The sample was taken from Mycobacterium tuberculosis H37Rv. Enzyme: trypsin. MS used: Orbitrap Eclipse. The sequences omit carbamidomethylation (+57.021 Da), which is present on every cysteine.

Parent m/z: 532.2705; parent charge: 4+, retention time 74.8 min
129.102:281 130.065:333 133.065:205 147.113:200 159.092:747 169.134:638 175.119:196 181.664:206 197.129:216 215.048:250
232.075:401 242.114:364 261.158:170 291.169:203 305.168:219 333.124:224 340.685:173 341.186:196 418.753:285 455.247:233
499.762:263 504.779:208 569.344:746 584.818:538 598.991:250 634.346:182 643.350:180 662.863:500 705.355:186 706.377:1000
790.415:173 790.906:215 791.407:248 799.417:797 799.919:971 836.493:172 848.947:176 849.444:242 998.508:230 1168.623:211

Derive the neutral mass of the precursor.
Take the m/z, subtract 1.00728, multiply what remains by 4, and you get 2125.053 Da.

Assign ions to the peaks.
y13(2+): 706.377
y14(2+) M+1: 799.919
y14(2+): 799.417
imm. W: 159.092
int. PV-CO: 169.134
y10(2+): 584.818
y12(2+): 662.863
b2: 232.075
y1-H2O: 129.102
y8(2+): 499.762
y14-NH3(2+) M+1: 791.407
y15(2+) M+1: 849.444
y8: 998.508
b3: 333.124
int. PV: 197.129
y14-NH3(2+): 790.906
y10: 1168.623
y1: 147.113
y6: 705.355
y11(2+): 634.346
y15(2+): 848.947
y14-H2O(2+): 790.415
y2: 261.158

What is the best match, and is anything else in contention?
ACTPVWSGVGLHRPAEFNK, probability 99%

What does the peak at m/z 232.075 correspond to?
You are looking at b2 at m/z 232.075, which corresponds to the first 2 residues (AC), charge 1+.